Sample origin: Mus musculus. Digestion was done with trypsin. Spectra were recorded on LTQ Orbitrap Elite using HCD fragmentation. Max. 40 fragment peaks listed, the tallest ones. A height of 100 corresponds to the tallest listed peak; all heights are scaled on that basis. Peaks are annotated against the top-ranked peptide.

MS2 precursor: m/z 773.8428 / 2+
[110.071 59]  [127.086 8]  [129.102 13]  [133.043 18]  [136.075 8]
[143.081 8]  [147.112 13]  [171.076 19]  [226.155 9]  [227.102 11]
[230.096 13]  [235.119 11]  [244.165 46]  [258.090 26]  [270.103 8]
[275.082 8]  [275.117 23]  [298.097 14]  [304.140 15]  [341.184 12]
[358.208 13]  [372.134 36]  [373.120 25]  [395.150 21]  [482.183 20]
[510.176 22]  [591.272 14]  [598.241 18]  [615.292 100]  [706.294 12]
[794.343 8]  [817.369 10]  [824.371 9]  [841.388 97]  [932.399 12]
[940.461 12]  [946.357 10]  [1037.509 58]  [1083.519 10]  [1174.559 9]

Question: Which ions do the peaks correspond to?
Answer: 147.112 (y1), 244.165 (y2), 358.208 (y3), 615.292 (y5), 841.388 (y7), 940.461 (y8), 1037.509 (y9), 1174.559 (y10), 373.120 (b3), 510.176 (b4), 706.294 (b6), 932.399 (b8), 129.102 (y1-H2O), 226.155 (y2-H2O), 341.184 (y3-NH3), 824.371 (y7-NH3), 482.183 (a4), 227.102 (internal PE), 230.096 (internal PC[+57.0215]-CO), 235.119 (internal HP), 258.090 (internal PC[+57.0215]), 270.103 (internal C[+57.0215]H-CO), 275.082 (internal C[+57.0215]N), 298.097 (internal C[+57.0215]H), 372.134 (internal PC[+57.0215]N), 395.150 (internal PC[+57.0215]H), 591.272 (internal PC[+57.0215]HPV), 110.071 (immonium H), 133.043 (immonium C(cam))

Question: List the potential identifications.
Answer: DPC[+57.0215]HPVPEPC[+57.0215]NPK
P(correct): 99%

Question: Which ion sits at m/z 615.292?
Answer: That peak, m/z 615.292, is y5: the last 5 residues (PCNPK), charge 1+.

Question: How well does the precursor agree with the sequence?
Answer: Against the calculated m/z of 773.8425, the error is +0.4 ppm.